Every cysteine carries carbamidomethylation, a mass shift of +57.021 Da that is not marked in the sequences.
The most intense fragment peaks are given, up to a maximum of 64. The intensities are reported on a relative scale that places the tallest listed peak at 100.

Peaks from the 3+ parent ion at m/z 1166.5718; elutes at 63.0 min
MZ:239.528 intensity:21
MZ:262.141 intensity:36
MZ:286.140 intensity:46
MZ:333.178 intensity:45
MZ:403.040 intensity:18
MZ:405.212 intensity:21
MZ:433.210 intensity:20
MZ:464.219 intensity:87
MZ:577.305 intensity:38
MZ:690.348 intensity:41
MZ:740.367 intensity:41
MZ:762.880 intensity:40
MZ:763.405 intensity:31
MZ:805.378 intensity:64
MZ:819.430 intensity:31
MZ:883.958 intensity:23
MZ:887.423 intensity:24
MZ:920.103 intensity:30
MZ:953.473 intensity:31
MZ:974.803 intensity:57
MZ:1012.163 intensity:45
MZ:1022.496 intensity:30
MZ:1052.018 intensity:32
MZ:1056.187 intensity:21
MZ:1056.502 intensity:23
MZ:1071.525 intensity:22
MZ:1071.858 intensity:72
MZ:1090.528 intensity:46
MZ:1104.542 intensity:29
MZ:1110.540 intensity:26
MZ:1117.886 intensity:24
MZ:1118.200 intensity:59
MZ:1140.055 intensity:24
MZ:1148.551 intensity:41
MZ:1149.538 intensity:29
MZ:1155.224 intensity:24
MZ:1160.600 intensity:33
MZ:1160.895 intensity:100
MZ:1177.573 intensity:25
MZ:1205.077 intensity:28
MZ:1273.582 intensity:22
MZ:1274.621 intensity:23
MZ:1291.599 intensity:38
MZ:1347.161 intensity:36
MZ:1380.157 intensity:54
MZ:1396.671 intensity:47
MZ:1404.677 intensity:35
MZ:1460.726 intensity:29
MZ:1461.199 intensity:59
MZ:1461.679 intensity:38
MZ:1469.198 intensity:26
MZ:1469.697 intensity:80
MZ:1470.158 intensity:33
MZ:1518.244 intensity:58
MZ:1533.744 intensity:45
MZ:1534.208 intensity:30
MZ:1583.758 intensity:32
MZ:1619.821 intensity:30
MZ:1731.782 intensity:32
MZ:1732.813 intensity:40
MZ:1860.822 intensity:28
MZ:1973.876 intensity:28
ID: GIDFKEDGNILGHKLEYNYNSHNVYIMADK - 0.99
Molecular formula: C156H233N41O49S
Theoretical neutral mass: 3496.6722 Da
Precursor error: +6.1 ppm
Bond coverage: 21 of 29
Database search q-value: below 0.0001
Observed mass: 3496.694 Da
What each peak is: 1160.895 [parent-17^3] | 464.219 [y4] | 1469.697 [y25^2+i] | 805.378 [b7] | 1461.199 [b25^2] | 1396.671 [b13] | 286.140 [b3] | 1090.528 [y9] | 333.178 [y3] | 740.367 [y6] | 1148.551 [y19^2] | 690.348 [b6] | 762.880 [b14^2] | 577.305 [y5] | 1291.599 [y11] | 262.141 [y2] | 1347.161 [y23^2] | 1404.677 [y24^2] | 1731.782 [y14] | 819.430 [b15^2] | 953.473 [y8] | 1022.496 [b18^2] | 1860.822 [y15] | 1973.876 [y16] | 1205.077 [y20^2] | 1469.198 [y25^2] | 1177.573 [y10] | 883.958 [b16^2] | 1071.525 [b10-18] | 1273.582 [y11-18] | 405.212 [a4] | 433.210 [b4]

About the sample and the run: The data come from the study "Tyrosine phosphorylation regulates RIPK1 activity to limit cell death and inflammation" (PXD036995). The origin of the sample is Homo sapiens. Cleavage enzyme: trypsin. MS instrument: Orbitrap Fusion | fragmentation: HCD.